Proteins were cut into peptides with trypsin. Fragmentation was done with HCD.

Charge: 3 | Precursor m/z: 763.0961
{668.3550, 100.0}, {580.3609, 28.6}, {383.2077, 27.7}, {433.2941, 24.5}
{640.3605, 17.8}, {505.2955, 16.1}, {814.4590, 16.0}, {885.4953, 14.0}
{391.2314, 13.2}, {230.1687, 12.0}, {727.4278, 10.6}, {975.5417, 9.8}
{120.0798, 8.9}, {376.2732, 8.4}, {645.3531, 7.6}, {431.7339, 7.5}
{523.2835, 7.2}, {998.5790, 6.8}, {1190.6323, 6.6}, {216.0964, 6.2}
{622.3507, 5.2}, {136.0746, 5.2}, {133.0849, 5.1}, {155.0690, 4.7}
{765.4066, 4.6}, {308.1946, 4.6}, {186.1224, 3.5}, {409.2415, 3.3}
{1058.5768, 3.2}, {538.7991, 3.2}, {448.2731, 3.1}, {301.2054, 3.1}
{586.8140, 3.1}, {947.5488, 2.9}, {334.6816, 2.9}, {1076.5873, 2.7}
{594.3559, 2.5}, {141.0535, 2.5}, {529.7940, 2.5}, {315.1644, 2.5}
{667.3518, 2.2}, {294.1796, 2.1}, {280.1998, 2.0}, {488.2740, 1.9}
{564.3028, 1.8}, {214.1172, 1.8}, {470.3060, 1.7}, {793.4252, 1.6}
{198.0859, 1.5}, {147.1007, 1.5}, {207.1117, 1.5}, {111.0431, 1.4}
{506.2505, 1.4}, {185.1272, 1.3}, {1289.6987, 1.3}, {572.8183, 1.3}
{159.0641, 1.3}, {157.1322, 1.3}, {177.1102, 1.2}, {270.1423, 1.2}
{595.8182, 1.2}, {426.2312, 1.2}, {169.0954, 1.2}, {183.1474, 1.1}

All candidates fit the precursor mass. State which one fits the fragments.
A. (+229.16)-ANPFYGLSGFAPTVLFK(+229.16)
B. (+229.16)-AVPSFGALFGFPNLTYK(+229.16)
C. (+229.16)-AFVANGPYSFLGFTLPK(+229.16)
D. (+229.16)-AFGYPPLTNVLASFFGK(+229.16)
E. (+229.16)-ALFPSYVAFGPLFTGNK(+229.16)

Final answer: D, (+229.16)-AFGYPPLTNVLASFFGK(+229.16). The b and y ions that match come to 2 for A, 2 for B, 3 for C, 16 for D and 2 for E.

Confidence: secure
Interpreted peaks:
- F immonium, 120.0798
- Y immonium, 136.0746
- internal LA-28, 157.1322
- internal LA, 185.1272
- internal NV-28, 186.1224
- internal TN-18, 198.0859
- internal NV, 214.1172
- internal TN, 216.0964
- whole tag, 230.1687
- b1, 301.2054
- internal PPL, 308.1946
- internal TNV, 315.1644
- y1, 376.2732
- internal PPLT, 409.2415
- internal PLTN, 426.2312
- y2, 433.2941
- b2, 448.2731
- b3, 505.2955
- internal PPLTN, 523.2835
- y3, 580.3609
- internal PPLTNV, 622.3507
- a4, 640.3605
- b4, 668.3550
- y4, 727.4278
- b5, 765.4066
- y5, 814.4590
- y6, 885.4953
- a7, 947.5488
- b7, 975.5417
- y7, 998.5790
- b8-18, 1058.5768
- b8, 1076.5873
- b9, 1190.6323
- b10, 1289.6987